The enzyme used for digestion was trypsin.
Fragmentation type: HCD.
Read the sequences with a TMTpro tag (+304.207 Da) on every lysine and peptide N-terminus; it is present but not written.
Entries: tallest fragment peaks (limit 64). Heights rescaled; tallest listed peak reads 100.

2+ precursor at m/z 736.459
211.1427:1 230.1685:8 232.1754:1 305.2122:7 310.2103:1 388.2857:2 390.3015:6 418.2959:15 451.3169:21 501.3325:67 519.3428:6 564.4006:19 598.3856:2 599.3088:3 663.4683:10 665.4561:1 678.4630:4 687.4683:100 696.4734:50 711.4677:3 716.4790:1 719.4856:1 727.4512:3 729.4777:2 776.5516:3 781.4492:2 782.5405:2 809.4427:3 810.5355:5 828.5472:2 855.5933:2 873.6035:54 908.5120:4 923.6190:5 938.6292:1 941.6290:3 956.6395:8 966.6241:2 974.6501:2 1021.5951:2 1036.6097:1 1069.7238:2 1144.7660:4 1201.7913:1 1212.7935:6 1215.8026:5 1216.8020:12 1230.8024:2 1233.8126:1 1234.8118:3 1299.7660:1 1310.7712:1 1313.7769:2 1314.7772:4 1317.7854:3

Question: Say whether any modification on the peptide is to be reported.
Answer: Yes, the following: phosphorylation on T2.

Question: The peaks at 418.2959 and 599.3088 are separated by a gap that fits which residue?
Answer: The difference is 181.0129, which corresponds to threonine (T) with phosphorylation, residue mass 181.0140.

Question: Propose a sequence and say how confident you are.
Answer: LT[+79.9663]PLVLK (confidence 0.99)

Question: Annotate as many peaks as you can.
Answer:
211.14: int. PL
305.21: whole tag
310.21: int. PLV
390.30: a1
418.30: b1
451.32: y1
501.33: b2-98
564.40: y2
598.39: b3-98
599.31: b2
663.47: y3
687.47: precursor-98(2+)
711.47: b4-98
727.45: precursor-18(2+)
776.55: y4
781.45: a4
809.44: b4
810.54: b5-98
873.60: y5
908.51: b5
923.62: b6-98
956.64: y6-98
1021.60: b6
1036.61: y6-18

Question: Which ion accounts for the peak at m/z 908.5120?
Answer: Ion b5 is the peak at m/z 908.5120: the first 5 residues (LTPLV), charge 1+.

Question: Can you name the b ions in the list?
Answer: b1, b2, b4, b5 and b6.